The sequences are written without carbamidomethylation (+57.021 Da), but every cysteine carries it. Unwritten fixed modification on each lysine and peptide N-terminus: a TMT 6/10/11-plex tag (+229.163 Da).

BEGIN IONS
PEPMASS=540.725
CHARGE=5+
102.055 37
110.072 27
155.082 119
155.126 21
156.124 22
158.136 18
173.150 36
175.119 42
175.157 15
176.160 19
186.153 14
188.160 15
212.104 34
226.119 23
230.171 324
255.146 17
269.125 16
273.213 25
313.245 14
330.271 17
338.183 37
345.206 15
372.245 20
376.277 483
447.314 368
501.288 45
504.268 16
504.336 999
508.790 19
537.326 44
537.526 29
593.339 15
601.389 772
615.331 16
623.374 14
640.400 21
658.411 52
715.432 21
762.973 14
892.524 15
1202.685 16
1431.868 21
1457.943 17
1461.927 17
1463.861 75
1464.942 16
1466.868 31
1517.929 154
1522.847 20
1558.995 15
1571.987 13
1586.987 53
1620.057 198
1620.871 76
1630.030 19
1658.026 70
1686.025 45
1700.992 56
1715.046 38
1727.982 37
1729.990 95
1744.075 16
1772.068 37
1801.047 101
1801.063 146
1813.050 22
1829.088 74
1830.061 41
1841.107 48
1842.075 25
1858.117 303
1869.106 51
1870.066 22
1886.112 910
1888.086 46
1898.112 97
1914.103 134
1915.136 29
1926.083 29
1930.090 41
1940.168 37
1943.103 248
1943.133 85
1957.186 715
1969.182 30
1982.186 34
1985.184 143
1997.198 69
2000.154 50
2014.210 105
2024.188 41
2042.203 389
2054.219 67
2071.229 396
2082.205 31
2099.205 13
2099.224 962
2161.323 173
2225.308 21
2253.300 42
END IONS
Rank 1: LLVCQVCIKLADINGPAK (0.40); alternatively something else (0.60)
Neutral mass: 2698.589 Da
Matched peaks: {"tag ion": 230.171, "y1": 376.277, "y2": 447.314, "precursor-NH3 5+": 537.326, "precursor-NH3 5+ 13C": 537.526, "y4": 601.389, "b4": 715.432, "a10": 1658.026, "b10": 1686.025, "a13": 1957.186, "b13": 1985.184, "a14": 2071.229, "b14-NH3": 2082.205, "b14": 2099.205, "a16": 2225.308, "b16": 2253.300}

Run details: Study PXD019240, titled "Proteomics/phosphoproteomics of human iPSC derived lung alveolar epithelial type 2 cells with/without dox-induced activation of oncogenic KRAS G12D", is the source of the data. The specimen is from Homo sapiens. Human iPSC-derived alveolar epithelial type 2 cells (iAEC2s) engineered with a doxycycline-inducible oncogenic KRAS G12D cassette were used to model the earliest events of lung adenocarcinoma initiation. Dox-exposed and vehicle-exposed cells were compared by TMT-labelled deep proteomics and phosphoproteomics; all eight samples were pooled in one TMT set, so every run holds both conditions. Experimental condition: strain: iPSC line with NKX2-1 GFP and SFTPC tdTomato reporters; material: iPSC-derived alveolar epithelial type 2 cells; genotype: doxycycline-inducible KRAS G12D in AAVS1; extract: whole proteome; tmt mix: doxycycline vs vehicle. The peptides result from digestion with trypsin. The mass spectrometer was Q Exactive HF-X. The peak lists were processed by MaxQuant, which moves fragments of known charge to their 1+ m/z.